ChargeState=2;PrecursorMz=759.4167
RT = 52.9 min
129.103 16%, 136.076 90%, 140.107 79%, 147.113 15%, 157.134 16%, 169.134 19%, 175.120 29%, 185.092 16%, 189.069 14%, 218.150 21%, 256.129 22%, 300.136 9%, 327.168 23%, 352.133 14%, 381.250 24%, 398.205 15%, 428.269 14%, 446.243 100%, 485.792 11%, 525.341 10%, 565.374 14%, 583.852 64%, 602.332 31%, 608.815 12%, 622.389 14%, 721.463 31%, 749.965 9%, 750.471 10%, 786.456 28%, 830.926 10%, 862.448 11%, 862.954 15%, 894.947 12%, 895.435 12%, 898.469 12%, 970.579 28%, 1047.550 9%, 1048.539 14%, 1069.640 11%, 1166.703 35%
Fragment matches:
y1 +K	147.113
y2 +A	218.150
y4 +PM	446.243
y6 +GV	602.332
y7 +K(+56.03)	786.456
y8 +K(+56.03)	970.579
y8^2	485.792
y9 +V	1069.640
y10 +P	1166.703
y10^2	583.852
b2 +MG	189.069
b3 +Y	352.133
y1-H2O	129.103
int PMA	300.136
int PVK(+56.03)	381.250
int VK(+56.03)K(+56.03)G	525.341
int PVK(+56.03)K(+56.03)	565.374
int PVK(+56.03)K(+56.03)G	622.389
int PVK(+56.03)K(+56.03)GV	721.463
immonium Y	136.076
Top candidate: MGYPVK(+56.03)K(+56.03)GVPMAK - 90%
Modifications: propionylation on K6 and propionylation on K7
Chemical formula: C70H116N16O17S2
Precursor error: +2.8 ppm
Backbone bonds with an ion: 9 of 12
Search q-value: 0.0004
Protein: Small ribosomal subunit protein mS35 (MRPS35, P82673)
Position in protein: 87-99
Protein's organism: Homo sapiens
Measured neutral mass: 1516.819 Da
Residues the ladder does not order: M1-G2, G8-V9, P10-M11

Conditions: The sample analysed here came from Homo sapiens. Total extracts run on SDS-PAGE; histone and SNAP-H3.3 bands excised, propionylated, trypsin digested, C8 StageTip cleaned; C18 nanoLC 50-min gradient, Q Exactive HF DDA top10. Recorded for this sample: strain: U2OS; material: cells (histone gel bands from total extract). Cleavage enzyme: trypsin. For these measurements the instrument was Q Exactive HF and fragmentation was done by HCD.